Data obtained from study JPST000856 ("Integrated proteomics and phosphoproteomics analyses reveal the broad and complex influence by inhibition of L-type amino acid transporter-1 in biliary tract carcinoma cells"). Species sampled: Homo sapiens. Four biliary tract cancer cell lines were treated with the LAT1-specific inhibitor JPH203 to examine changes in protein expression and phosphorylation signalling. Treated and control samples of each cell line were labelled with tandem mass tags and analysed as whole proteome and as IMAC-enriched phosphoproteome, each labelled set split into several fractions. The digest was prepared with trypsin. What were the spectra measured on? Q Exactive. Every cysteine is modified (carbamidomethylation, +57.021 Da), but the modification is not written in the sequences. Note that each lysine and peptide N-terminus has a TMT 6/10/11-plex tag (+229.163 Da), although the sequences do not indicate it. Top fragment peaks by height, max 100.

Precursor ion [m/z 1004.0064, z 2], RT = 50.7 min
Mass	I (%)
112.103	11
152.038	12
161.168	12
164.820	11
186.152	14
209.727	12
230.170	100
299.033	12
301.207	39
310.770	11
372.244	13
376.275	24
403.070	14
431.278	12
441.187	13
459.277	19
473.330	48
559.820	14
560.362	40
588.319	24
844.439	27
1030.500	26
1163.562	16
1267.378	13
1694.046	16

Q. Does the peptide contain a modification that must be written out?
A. No modification to report.

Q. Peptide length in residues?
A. It has 16 residues.

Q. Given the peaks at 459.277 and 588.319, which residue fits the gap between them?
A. With a residue mass of 129.043, glutamate (E) matches the gap of 129.042.

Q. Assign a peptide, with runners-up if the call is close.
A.
  AASEQQADTSGGDSPK, confident

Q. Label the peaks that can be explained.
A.
  376.275 y1
  473.330 y2
  560.362 y3
  1163.562 y10
  301.207 b1
  372.244 b2
  459.277 b3
  588.319 b4
  844.439 b6
  1030.500 b8
  431.278 a3
  230.170 cleaved tag

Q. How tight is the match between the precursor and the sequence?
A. By calculation the m/z is 1004.0052, which means an error of +1.2 ppm.

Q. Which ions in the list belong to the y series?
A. y1, y2, y3 and y10.